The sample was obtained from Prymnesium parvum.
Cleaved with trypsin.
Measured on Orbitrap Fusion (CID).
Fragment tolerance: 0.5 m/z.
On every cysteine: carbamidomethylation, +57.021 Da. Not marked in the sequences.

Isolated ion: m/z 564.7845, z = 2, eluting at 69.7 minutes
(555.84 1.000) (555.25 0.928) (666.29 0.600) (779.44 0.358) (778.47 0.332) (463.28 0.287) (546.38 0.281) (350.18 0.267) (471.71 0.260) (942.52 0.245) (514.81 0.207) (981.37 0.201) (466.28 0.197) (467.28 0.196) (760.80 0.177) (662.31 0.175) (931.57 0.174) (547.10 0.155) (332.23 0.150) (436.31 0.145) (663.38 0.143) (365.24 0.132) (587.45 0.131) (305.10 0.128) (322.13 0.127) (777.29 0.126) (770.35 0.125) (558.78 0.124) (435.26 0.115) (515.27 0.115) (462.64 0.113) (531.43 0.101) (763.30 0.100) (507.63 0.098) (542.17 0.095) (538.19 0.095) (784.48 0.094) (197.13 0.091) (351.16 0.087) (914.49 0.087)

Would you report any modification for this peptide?
No modification to report.

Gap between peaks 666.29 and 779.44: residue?
Spacing 113.15 -> leucine or isoleucine (L/I), residue mass 113.08.

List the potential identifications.
1. VSYLTENFR (near certain)

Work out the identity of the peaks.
{"322.13": "y2 or a3", "332.23": "b3-18", "350.18": "b3", "351.16": "b3 M+1", "435.26": "a4", "436.31": "y3", "463.28": "b4", "471.71": "y7^2", "515.27": "y8^2", "546.38": "b5-18", "555.84": "parent-18^2", "666.29": "y5", "779.44": "y6", "942.52": "y7"}